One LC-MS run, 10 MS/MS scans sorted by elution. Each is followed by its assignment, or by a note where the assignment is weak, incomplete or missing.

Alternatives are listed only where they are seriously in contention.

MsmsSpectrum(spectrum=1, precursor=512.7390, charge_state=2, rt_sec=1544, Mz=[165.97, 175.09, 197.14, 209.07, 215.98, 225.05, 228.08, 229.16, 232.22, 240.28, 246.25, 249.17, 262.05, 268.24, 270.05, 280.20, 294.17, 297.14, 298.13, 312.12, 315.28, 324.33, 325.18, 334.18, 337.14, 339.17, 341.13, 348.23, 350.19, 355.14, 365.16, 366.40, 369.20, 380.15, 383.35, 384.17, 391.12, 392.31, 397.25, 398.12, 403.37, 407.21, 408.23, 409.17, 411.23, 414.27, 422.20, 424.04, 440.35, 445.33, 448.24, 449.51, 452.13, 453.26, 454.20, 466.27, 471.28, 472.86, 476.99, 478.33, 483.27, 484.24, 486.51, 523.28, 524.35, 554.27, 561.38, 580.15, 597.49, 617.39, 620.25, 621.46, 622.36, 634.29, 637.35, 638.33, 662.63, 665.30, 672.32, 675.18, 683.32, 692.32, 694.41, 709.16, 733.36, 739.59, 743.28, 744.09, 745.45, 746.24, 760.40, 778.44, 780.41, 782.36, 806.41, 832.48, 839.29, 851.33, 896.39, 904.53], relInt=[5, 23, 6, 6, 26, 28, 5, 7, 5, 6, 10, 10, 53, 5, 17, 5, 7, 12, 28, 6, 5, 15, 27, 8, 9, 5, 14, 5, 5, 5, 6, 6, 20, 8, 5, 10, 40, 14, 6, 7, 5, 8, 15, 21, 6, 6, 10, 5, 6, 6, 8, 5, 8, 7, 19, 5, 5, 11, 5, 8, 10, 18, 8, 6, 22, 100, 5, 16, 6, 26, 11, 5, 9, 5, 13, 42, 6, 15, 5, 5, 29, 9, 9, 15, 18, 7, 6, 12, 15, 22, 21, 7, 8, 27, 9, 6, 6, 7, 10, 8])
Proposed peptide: QNVEYESR [0.98]
Mods: none
Formula: C42H65N13O17
Theoretical neutral mass: 1023.4621 Da
Bond coverage: 7 of 7
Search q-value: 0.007
What each peak is: 175.09 [y1]; 225.05 [b2-H2O]; 262.05 [y2]; 325.18 [b3-NH3]; 391.12 [y3]; 392.31 [y3 isotope]; 454.20 [b4-NH3]; 471.28 [b4]; 554.27 [y4]; 634.29 [b5]; 665.30 [y5-H2O]; 683.32 [y5]; 746.24 [b6-NH3]; 782.36 [y6]; 896.39 [y7]

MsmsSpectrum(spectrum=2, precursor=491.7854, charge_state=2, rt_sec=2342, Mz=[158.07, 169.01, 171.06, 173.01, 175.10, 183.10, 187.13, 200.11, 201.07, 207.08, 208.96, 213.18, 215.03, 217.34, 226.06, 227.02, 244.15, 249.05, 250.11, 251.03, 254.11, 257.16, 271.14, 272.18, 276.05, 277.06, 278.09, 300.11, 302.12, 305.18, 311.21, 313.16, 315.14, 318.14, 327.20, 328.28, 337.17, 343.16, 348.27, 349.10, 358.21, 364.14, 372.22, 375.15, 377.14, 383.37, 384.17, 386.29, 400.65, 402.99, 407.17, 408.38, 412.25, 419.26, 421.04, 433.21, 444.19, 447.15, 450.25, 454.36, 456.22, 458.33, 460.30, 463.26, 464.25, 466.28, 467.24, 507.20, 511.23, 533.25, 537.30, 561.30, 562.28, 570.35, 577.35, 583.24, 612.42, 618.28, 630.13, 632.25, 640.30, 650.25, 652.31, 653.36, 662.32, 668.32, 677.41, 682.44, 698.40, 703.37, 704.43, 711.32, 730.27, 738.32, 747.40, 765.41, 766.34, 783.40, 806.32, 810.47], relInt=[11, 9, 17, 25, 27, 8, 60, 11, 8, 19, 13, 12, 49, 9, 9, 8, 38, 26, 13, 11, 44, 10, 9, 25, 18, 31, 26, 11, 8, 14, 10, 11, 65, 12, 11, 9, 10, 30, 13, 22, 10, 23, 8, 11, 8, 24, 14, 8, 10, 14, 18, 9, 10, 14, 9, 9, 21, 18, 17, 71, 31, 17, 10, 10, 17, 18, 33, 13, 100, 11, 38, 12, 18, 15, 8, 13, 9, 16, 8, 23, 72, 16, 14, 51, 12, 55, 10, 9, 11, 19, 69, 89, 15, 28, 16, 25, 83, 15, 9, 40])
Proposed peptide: ATVAEPVPAK [0.98]
Mods: none
Formula: C44H75N11O14
Theoretical neutral mass: 981.5495 Da
Bond coverage: 7 of 9
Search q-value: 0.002
What each peak is: 173.01 [b2]; 200.11 [y2-H2O]; 244.15 [a3]; 254.11 [b3-H2O]; 272.18 [b3]; 315.14 [y3]; 343.16 [b4]; 456.22 [y9^2+]; 511.23 [y5]; 640.30 [y6]; 650.25 [b7-H2O]; 668.32 [b7]; 711.32 [y7]; 765.41 [b8]; 810.47 [y8]

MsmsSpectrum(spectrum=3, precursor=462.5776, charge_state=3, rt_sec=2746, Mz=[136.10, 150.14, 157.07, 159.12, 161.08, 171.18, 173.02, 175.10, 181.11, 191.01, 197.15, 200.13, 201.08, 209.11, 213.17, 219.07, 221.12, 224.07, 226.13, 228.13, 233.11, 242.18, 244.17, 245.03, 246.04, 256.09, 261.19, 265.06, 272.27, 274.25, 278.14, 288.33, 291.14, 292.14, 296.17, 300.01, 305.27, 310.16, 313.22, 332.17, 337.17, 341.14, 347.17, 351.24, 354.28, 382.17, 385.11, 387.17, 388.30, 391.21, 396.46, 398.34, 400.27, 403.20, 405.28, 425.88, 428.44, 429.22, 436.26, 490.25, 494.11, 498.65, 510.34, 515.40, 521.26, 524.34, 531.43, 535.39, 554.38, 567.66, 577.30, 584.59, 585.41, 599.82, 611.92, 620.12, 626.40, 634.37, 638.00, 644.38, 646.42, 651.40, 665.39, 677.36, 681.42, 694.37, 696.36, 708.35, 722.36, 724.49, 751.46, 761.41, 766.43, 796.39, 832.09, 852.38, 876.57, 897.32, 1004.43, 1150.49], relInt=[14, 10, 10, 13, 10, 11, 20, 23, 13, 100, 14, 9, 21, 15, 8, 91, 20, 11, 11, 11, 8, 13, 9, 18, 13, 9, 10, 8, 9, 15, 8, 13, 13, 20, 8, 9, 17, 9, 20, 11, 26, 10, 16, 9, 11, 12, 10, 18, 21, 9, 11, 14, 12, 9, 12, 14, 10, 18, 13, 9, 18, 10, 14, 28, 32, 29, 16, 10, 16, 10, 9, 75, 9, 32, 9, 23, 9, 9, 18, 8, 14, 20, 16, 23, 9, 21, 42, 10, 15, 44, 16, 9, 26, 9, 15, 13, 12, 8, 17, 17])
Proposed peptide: FAYQTNHHVIR [0.98]
Mods: none
Formula: C63H92N20O16
Theoretical neutral mass: 1384.7000 Da
Bond coverage: 9 of 10
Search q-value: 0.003
What each peak is: 136.10 [imm Y]; 175.10 [y1]; 191.01 [a2]; 201.08 [b2-H2O]; 219.07 [b2]; 288.33 [y2]; 382.17 [b3]; 387.17 [y3]; 388.30 [y6^2+]; 510.34 [b4]; 524.34 [y4]; 584.59 [y9^2+]; 620.12 [y10^2+]; 876.57 [y7]; 1004.43 [y8]

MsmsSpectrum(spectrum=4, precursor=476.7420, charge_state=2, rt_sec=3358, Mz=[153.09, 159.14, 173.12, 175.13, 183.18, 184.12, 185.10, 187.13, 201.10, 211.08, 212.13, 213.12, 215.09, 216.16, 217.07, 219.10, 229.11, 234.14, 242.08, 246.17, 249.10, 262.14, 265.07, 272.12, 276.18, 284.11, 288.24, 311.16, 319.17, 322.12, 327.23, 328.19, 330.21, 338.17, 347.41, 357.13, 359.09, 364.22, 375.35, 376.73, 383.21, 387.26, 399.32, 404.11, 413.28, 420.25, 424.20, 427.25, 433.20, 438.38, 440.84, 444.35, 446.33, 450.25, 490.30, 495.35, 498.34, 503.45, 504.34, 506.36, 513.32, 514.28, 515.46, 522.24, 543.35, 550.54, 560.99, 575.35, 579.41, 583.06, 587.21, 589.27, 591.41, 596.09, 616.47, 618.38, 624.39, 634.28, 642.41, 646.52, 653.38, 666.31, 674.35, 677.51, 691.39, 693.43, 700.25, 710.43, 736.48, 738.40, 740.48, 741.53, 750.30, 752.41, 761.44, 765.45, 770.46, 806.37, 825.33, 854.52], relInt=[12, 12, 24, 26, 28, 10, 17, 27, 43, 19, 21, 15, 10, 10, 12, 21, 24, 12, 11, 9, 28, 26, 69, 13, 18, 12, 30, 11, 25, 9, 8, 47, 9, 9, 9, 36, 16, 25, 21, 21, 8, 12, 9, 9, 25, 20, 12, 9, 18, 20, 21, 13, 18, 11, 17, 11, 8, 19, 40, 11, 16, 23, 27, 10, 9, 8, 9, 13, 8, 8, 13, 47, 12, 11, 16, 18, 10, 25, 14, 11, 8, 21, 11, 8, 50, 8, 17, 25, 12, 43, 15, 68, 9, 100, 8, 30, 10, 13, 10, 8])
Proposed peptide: FNGMQVTR [0.85] or SLYVDAER [0.05]
Mods: none
Formula: C40H65N13O12S
Theoretical neutral mass: 951.4596 Da
Bond coverage: 6 of 7
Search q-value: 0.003
What each peak is (best match): 175.13 [y1]; 234.14 [a2]; 262.14 [b2]; 276.18 [y2]; 319.17 [b3]; 375.35 [y3]; 433.20 [b4-NH3]; 450.25 [b4]; 634.28 [y5]; 674.35 [y6-NH3]; 691.39 [y6]; 761.44 [b7-NH3]

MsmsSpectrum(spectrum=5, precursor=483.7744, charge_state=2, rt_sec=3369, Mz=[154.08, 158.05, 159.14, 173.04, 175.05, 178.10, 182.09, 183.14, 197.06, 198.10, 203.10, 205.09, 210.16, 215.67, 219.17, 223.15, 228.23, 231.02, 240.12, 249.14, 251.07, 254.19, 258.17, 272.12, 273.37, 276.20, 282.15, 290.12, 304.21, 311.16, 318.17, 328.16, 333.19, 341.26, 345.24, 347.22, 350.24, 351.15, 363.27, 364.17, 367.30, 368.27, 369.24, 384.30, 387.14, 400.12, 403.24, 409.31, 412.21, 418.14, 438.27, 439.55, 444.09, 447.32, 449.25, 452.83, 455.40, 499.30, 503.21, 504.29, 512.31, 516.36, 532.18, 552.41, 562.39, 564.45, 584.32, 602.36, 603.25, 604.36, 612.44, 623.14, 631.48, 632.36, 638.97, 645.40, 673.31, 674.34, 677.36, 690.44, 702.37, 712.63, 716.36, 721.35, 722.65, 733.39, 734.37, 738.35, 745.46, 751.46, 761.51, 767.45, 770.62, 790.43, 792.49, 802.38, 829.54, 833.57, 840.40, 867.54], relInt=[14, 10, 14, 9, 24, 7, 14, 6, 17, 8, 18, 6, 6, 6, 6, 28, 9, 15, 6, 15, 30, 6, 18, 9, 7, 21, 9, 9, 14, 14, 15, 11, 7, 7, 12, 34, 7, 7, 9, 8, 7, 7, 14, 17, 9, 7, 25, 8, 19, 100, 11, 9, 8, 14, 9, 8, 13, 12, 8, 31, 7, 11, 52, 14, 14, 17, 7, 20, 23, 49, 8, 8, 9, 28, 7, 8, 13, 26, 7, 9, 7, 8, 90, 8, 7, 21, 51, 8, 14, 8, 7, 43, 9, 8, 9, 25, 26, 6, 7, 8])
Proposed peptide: HLAEIIDR [0.98]
Mods: none
Formula: C42H71N13O13
Theoretical neutral mass: 965.5294 Da
Bond coverage: 7 of 7
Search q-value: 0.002
What each peak is: 158.05 [y1-NH3]; 175.05 [y1]; 223.15 [a2]; 251.07 [b2]; 272.12 [y2-H2O]; 290.12 [y2]; 304.21 [b3-H2O]; 403.24 [y3]; 499.30 [y4-NH3]; 516.36 [y4]; 645.40 [y5]; 677.36 [b6]; 716.36 [y6]; 792.49 [b7]; 829.54 [y7]

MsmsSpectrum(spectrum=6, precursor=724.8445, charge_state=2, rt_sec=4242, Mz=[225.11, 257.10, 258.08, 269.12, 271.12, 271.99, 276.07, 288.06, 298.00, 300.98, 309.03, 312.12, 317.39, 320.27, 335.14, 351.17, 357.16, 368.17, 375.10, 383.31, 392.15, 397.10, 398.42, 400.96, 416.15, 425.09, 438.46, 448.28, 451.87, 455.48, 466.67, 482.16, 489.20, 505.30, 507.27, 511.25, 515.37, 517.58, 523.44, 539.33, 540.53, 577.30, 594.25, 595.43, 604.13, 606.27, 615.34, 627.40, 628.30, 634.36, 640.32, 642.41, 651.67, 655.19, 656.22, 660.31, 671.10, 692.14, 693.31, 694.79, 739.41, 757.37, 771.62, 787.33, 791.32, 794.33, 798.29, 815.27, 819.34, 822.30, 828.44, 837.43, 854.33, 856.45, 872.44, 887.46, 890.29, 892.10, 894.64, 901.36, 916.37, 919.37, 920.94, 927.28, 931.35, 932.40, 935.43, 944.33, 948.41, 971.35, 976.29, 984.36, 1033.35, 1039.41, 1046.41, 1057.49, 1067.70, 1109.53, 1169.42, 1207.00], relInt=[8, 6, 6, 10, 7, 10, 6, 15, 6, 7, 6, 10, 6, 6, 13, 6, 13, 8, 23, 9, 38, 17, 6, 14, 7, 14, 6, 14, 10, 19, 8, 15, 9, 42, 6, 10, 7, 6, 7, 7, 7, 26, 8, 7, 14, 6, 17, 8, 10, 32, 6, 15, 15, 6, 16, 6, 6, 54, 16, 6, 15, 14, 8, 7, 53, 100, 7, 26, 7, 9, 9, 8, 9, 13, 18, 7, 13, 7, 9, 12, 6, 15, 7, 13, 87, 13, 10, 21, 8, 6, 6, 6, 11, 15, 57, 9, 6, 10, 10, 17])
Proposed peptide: ELGDDKVDEC(+57.02)LR [0.99]
Mods: carbamidomethylation on C10
Formula: C58H97N17O24S
Theoretical neutral mass: 1447.6613 Da
Bond coverage: 7 of 11
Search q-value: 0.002
What each peak is: 225.11 [b2-H2O]; 271.12 [y2-NH3]; 271.99 [a3]; 288.06 [y2]; 397.10 [b4-H2O]; 448.28 [y3]; 577.30 [y4]; 640.32 [b6-H2O]; 660.31 [y11^2+]; 692.14 [y5]; 693.31 [y5 isotope]; 739.41 [b7-H2O]; 757.37 [b7]; 791.32 [y6]; 854.33 [b8-H2O]; 872.44 [b8]; 901.36 [y7-H2O]; 919.37 [y7]; 984.36 [b9-NH3]

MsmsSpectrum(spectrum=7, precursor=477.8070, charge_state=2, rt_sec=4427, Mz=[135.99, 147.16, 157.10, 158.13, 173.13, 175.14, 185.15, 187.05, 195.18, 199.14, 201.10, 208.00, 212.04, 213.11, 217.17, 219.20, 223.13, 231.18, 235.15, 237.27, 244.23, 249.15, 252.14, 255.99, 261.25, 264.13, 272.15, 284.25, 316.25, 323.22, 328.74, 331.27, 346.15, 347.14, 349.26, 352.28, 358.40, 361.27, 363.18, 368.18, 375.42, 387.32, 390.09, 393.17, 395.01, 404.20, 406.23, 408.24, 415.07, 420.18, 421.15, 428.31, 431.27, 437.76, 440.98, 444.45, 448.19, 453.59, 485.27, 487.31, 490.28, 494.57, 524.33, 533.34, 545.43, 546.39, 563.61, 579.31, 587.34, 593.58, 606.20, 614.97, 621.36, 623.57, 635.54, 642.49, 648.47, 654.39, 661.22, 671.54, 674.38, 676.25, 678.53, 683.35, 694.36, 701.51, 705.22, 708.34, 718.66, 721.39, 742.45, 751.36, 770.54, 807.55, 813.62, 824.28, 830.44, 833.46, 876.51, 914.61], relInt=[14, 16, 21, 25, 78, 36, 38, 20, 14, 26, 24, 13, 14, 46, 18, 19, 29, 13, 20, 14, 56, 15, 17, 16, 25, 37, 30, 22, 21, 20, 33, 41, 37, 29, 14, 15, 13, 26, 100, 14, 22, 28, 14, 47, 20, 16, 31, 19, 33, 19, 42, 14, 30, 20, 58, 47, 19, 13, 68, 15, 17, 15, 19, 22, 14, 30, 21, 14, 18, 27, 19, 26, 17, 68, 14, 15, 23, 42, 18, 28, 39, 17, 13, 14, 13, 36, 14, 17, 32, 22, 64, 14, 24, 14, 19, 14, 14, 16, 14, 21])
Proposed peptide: VLAQVLPSK [0.90]
Mods: none
Formula: C44H79N11O12
Theoretical neutral mass: 953.5910 Da
Bond coverage: 7 of 8
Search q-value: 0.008
What each peak is: 147.16 [y1]; 185.15 [a2]; 195.18 [b2-H2O]; 213.11 [b2]; 272.15 [y5^2+]; 284.25 [b3]; 331.27 [y3]; 444.45 [y4]; 671.54 [y6]; 721.39 [b7]; 742.45 [y7]

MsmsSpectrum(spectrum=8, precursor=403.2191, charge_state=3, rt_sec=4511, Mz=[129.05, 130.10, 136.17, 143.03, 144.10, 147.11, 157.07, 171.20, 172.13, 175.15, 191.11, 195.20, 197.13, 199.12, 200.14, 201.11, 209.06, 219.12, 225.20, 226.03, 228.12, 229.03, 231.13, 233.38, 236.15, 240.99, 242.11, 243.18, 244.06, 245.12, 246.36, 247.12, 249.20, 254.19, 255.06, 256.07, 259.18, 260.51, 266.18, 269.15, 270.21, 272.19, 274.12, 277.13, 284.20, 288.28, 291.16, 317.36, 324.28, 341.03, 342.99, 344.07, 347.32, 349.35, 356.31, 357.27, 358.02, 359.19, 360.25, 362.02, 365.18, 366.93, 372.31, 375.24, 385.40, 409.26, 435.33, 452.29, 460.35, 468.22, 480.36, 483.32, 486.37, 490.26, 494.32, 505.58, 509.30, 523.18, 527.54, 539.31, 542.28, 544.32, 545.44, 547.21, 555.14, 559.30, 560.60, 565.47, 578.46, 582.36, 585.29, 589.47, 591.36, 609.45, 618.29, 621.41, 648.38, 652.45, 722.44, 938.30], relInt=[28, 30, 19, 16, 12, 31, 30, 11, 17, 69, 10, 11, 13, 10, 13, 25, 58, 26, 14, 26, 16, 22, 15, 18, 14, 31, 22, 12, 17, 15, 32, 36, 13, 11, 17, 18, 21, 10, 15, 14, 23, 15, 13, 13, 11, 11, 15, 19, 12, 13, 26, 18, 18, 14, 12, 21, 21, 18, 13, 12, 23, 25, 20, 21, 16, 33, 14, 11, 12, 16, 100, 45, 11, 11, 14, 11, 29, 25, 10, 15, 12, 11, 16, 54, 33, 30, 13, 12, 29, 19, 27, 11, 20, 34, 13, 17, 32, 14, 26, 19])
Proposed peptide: NGADKLEAYVK [0.99]
Mods: none
Formula: C53H86N14O18
Theoretical neutral mass: 1206.6245 Da
Bond coverage: 9 of 10
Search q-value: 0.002
What each peak is: 130.10 [y1-NH3]; 136.17 [imm Y]; 147.11 [y1]; 172.13 [b2]; 240.99 [y4^2+]; 246.36 [y2]; 362.02 [y6^2+]; 409.26 [y3]; 480.36 [y4]; 483.32 [y8^2+]; 486.37 [b5]; 547.21 [y10^2+]; 609.45 [y5]; 722.44 [y6]

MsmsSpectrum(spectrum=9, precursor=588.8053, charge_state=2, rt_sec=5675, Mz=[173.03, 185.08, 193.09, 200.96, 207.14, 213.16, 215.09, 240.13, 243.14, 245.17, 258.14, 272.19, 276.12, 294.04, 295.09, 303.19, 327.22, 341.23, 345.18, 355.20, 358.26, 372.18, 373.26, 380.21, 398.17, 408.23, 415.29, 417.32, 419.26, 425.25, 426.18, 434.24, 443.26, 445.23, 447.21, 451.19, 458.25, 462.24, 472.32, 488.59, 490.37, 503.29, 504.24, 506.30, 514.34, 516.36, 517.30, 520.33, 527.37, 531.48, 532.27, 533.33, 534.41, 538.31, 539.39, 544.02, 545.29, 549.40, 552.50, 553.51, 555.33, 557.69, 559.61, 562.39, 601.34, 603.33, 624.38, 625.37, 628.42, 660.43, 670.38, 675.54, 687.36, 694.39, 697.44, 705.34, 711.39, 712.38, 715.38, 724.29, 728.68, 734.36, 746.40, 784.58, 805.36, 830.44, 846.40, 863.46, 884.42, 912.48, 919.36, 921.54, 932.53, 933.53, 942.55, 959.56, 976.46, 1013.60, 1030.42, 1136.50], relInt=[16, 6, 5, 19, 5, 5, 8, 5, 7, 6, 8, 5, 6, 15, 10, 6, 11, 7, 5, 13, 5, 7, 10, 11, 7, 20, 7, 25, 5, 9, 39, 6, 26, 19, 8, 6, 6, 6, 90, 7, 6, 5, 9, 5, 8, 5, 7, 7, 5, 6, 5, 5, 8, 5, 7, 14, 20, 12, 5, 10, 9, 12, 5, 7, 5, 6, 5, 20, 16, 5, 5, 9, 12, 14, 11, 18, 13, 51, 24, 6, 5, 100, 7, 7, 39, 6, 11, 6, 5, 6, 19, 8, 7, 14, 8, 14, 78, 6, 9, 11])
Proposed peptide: SLGNAFDPVEK [0.99]
Mods: none
Formula: C52H81N13O18
Theoretical neutral mass: 1175.5823 Da
Bond coverage: 8 of 10
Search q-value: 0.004
What each peak is: 173.03 [a2]; 200.96 [b2]; 240.13 [b3-H2O]; 258.14 [b3]; 276.12 [y2]; 355.20 [b4-NH3]; 358.26 [y3-NH3]; 372.18 [b4]; 425.25 [b5-H2O]; 426.18 [b5-NH3]; 443.26 [b5]; 472.32 [y4]; 545.29 [y10^2+]; 687.36 [b7-H2O]; 705.34 [b7]; 734.36 [y6]; 805.36 [y7]; 884.42 [b9-NH3]; 919.36 [y8]; 976.46 [y9]; 1030.42 [b10]

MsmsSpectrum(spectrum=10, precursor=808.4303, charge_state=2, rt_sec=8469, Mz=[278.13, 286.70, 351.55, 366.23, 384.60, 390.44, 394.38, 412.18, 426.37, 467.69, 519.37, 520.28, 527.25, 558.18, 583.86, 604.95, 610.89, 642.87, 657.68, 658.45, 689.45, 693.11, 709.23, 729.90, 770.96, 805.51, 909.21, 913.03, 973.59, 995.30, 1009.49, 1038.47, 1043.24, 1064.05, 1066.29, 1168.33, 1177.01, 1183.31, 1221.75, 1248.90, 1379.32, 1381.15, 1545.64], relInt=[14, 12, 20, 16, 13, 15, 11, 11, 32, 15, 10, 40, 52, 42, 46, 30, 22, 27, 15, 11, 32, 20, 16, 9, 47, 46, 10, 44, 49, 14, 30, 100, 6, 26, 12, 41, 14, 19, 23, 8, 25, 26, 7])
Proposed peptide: not identified

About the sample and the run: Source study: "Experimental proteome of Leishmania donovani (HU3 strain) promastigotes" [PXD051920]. Sample origin: Leishmania donovani. The sample: strain: HU3; material: promastigote cells; time: mid-logarithmic growth phase; medium: RPMI with 10% fetal bovine serum and hemin. The proteins underwent trypsin digestion. Recorded on LTQ Orbitrap Velos. MS2 resolution: low (0.5 m/z tolerance).